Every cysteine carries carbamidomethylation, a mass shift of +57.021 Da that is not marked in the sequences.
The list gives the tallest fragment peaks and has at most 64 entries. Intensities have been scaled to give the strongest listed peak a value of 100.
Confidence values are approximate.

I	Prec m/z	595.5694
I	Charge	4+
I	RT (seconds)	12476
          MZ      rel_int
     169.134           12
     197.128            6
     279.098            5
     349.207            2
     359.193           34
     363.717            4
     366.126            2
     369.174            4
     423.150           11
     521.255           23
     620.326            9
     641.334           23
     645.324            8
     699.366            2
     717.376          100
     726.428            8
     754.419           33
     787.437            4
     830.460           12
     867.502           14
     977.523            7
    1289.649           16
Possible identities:
1. LRQENLLGSYDLFLPVGDTTK, 0.99
PTMs: none
Elemental formula: C107H171N27O34
Calculated monoisotopic mass: 2378.2482 Da
Precursor mass error: +0.1 ppm
Explained intensity: 98%
Cleavages seen: 10 of 20
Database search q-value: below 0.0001
From protein: Outer membrane protein H1 (oprH, Q88NM2)
Residues: 94-114
Measured neutral mass: 2378.248 Da
Peak labels: 169.134 internal PV-CO | 197.128 internal PV | 279.098 internal YD | 349.207 y3 | 359.193 y7++ | 366.126 internal SYD | 369.174 internal PVGD | 423.150 internal GSYD | 521.255 y5 | 620.326 y6 | 641.334 b5 | 645.324 b11++ | 699.366 y7-H2O | 717.376 y7 | 726.428 a6 | 754.419 b6 | 830.460 y8 | 867.502 b7 | 977.523 y9 | 1289.649 b11

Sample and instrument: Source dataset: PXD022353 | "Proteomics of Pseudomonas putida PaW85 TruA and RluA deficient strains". The analysed material came from Pseudomonas putida KT2440. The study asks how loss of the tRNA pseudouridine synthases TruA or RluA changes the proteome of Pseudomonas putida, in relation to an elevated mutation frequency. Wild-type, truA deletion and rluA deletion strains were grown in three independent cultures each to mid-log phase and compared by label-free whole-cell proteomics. Experimental condition: strain: PaW85 (KT2440 isogenic); material: whole cells; genotype: wild type; medium: M9 glucose + casamino acids; time: mid-log phase. Enzymatic digestion was performed using trypsin. Data acquired on LTQ Orbitrap XL.